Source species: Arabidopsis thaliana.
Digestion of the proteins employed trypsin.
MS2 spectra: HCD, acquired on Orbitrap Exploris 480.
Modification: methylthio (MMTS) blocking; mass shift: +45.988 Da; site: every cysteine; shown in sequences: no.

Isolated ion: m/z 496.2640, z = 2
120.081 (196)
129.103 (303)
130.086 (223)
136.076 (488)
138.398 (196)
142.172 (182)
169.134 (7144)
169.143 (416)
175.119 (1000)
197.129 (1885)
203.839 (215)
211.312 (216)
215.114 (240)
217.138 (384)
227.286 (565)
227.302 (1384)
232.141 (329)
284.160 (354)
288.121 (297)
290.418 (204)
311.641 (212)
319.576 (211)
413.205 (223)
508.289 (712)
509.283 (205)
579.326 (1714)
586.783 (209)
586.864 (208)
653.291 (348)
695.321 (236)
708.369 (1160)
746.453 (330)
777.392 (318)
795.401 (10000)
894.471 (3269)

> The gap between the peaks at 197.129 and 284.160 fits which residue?
It works out to 87.031, which fits serine (S) (residue mass 87.032).

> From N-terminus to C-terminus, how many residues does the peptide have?
It has 9 residues.

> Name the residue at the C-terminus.
That is arginine (R).

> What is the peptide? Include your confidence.
#1 PVSEAYLGR (confident, 99%)

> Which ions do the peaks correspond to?
y1 = 175.119 | y2 = 232.141 | y4 = 508.289 | y5 = 579.326 | y6 = 708.369 | y7 = 795.401 | y8 = 894.471 | b2 = 197.129 | b3 = 284.160 | b4 = 413.205 | y2-17 = 215.114 | y7-18 = 777.392 | a2 = 169.134 | internal SEA = 288.121 | immonium Y = 136.076

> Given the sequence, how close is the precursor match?
Error 0.0 ppm vs. calculated m/z 496.2640.

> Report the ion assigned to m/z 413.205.
Assignment for m/z 413.205: b4, i.e. the first 4 residues (PVSE), charge 1+.